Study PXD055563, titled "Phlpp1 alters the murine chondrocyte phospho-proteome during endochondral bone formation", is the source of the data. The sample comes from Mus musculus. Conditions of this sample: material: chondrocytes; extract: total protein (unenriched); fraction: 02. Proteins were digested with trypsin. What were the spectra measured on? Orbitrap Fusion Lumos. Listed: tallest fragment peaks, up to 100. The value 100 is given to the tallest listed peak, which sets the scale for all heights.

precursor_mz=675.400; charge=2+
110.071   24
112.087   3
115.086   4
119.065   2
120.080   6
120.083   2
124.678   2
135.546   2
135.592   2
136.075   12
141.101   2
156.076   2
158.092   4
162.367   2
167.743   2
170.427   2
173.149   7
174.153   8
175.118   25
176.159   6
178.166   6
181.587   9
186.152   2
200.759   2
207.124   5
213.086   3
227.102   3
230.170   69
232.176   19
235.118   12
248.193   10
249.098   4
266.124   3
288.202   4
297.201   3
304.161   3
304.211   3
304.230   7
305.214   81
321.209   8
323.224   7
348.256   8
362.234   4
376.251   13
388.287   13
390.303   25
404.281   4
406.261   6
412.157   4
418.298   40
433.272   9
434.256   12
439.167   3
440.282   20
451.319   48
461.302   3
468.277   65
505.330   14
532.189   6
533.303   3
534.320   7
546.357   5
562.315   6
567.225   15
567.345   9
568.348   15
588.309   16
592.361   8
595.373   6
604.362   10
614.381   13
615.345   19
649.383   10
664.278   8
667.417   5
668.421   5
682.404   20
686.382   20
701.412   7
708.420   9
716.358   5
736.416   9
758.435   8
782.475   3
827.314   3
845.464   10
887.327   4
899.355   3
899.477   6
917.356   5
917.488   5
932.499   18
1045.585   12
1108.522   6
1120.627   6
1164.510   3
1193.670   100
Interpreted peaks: 451.319: y1; 614.381: y2; 701.412: y3; 758.435: y4; 845.464: y5; 932.499: y6; 418.298: b1; 505.330: b2; 592.361: b3; 649.383: b4; 736.416: b5; 899.477: b6; 390.303: a1; 708.420: a5; 136.075: imm Y; 305.214: tag ion
ID: (+304.21)-LSSGSYK(+304.21) [almost certain, 99%]
PTMs: a TMTpro tag on the N-terminus and a TMTpro tag on K7; Chemical formula: C48[13C]14H102N10[15N]4O18; Theoretical neutral mass: 1348.7848 Da; Bond coverage: 6 of 6; Source protein: SR-related and CTD-associated factor 8 (Scaf8, Q6DID3); Position in protein: 532-538; Order taken from the database: none